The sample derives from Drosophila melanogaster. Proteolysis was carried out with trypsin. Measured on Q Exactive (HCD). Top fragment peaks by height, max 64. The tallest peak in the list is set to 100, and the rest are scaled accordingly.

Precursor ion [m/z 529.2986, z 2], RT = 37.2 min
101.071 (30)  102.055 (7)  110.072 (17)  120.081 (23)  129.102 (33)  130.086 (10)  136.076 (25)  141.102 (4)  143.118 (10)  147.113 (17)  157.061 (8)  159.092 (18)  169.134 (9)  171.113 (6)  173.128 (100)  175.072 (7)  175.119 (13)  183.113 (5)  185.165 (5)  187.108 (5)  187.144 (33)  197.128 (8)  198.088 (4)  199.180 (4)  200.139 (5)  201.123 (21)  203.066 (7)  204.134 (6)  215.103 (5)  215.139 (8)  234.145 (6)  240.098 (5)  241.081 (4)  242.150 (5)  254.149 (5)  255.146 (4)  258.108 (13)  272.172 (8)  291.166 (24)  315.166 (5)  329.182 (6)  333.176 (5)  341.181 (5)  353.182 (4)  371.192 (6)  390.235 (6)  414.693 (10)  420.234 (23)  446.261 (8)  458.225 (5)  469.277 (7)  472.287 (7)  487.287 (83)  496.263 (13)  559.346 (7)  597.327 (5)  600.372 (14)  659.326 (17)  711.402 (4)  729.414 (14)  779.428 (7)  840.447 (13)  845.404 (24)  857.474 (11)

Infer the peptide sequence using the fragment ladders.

The neutral mass is 1056.583 Da for the 2+ precursor at m/z 529.2986.

y-ion ladder, read starting at the C-terminus, from H2O plus a proton (19.018):
y1 147.113: +128.095 = K
y2 234.145: +87.032 = S
y3 291.166: +57.021 = G
y4 390.235: +99.069 = V
y5 487.287: +97.052 = P
y6 600.372: +113.085 = L/I
y7 729.414: +129.042 = E
y8 857.474: +128.060 = Q
From the final y ion to the whole peptide (MH+): 200.12 = possibly L/I + S, or T + V

b series | from N-terminus | start H+ (1.007):
b2 201.123: +200.116 = possibly L/I + S, or T + V
b3 329.182: +128.059 = Q
b4 458.225: +129.043 = E

Reading, N- to C-terminus: (200.116 Da)QELPVGSK (unresolved stretches are given as masses). Each L may be isoleucine.

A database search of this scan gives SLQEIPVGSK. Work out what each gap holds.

- SL: calculated 200.116, observed 200.116
Total: 1056.582 Da calculated, 1056.583 Da from the precursor.

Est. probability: 0.99
Peak identities: 173.128 = a2, 487.287 = y5, 129.102 = y1-H2O, 101.071 = imm Q, 291.166 = y3, 420.234 = y8-H2O 2+, 201.123 = b2, 147.113 = y1, 729.414 = y7, 600.372 = y6, 840.447 = y8-NH3, 258.108 = internal QE, 857.474 = y8, 130.086 = y1-NH3, 169.134 = internal PV-CO, 197.128 = internal PV, 469.277 = y5-H2O, 102.055 = imm E, 234.145 = y2, 390.235 = y4, 329.182 = b3, 371.192 = internal LQE, 254.149 = internal PVG, 242.150 = internal LQ, 183.113 = b2-H2O, 458.225 = b4, 341.181 = internal PVGS, 240.098 = internal QE-H2O, 711.402 = y7-H2O, 353.182 = internal LQE-H2O